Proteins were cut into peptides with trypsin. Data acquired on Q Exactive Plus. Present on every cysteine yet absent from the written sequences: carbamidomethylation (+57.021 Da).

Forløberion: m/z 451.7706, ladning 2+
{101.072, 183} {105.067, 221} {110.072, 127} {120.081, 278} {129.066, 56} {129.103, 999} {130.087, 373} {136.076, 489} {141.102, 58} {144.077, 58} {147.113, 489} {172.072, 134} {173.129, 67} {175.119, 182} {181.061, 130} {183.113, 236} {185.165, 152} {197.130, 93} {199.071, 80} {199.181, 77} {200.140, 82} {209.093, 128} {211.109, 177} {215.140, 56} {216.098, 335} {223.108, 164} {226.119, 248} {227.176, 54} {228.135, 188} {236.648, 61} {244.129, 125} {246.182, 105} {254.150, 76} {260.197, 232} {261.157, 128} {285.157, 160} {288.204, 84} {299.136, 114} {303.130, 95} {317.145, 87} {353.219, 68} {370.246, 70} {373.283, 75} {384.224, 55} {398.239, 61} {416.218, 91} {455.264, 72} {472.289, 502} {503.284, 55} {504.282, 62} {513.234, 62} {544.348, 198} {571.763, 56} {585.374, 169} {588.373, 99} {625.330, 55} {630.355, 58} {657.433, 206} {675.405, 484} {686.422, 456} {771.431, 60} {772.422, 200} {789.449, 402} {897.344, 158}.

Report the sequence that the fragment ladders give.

Taking the precursor at m/z 451.7706 with its charge of 2+, we get a neutral mass of 901.527 Da.

y-ion ladder, read starting at the C-terminus, from H2O plus a proton (19.018):
y1 147.113: +128.095 = K
y2 260.197: +113.084 = L/I
y3 373.283: +113.086 = L/I
y5 588.373: +215.090 = possibly N + T, or Q + S
y6 675.405: +87.032 = S
y7 789.449: +114.044 = N
What remains between the final y ion and the whole peptide (MH+)? 113.08 = L/I

From these steps alone: LNS<gap 215.090>LLK. L is written for L/I.

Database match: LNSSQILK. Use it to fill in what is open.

The gap of 215.090 is SQ, calculated 215.091.
Whole peptide: calculated 901.523 Da, measured 901.527.

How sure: secure, 99%
Ions assigned:
  101.072 imm(Q)
  129.103 y1-H2O
  130.087 y1-NH3
  147.113 y1
  200.140 a2
  211.109 b2-NH3
  228.135 b2
  260.197 y2
  303.130 internal-SSQ
  373.283 y3
  416.218 internal-SSQI
  513.234 b5-NH3
  588.373 y5
  625.330 b6-H2O
  675.405 y6
  771.431 y7-H2O
  772.422 y7-NH3
  789.449 y7